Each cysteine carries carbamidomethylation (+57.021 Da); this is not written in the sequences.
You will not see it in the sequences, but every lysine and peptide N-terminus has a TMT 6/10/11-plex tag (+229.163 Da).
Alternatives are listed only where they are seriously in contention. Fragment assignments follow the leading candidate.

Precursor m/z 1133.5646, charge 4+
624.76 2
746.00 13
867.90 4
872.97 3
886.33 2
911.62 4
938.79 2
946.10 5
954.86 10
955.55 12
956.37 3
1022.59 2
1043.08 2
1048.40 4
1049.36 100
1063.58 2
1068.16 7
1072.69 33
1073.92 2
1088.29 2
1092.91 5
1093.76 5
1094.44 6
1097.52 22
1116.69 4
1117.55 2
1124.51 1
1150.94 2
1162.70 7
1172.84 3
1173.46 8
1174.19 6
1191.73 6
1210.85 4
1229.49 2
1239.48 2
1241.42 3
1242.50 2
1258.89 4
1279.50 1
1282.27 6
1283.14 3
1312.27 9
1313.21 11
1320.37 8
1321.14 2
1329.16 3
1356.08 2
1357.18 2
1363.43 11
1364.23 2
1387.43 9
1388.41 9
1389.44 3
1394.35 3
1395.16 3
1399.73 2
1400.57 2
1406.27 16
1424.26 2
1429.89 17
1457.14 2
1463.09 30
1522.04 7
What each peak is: y12 1162.70; y19²⁺ 1094.44; y20²⁺ 1150.94; y23²⁺ 1312.27; b11²⁺ 746.00; b14²⁺ 911.62; b18²⁺ 1116.69; b19²⁺ 1173.46; b23²⁺ 1394.35; b24³⁺ 1049.36; b34³⁺ 1363.43
First choice: ADDTFEALRIEPFSSPPELPDVMKPQDSGGSANEQAVQ
Probability correct: 90%
Modified residues: only the fixed ones
Calculated monoisotopic mass: 4530.2266 Da
Mass error: +0.6 ppm
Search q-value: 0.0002
From protein: Elongin-B (Elob, P62869)
Taxon: Mus musculus
Measured neutral mass: 4530.229 Da

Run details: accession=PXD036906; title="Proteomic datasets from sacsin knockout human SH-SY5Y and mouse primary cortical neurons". Sampled organism(s): Mus musculus. The protease used was trypsin. Fragmentation type: CID. Fragment tolerance: 0.5 m/z.